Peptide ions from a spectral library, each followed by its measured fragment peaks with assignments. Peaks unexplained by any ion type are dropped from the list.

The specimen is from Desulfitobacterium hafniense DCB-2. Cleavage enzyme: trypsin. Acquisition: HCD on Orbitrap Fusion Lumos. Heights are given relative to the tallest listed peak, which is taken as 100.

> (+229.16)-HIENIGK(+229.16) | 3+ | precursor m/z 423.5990
* (102.056 8) imm. E
* (110.072 51) imm. H
* (184.119 6) b1^2
* (230.172 56) tag ion
* (243.136 2) internal-IE
* (305.184 12) b3^2
* (339.237 18) a1
* (353.693 3) b4-17^2
* (362.205 7) b4^2
* (367.232 100) b1
* (376.279 15) y1
* (433.301 86) y2
* (452.322 4) a2
* (480.317 25) b2
* (546.386 10) y3
* (609.361 16) b3
* (643.402 3) y4-17
* (660.429 6) y4
* (695.409 3) a4
* (723.404 17) b4
* (772.446 3) y5-17
Probability correct: 0.99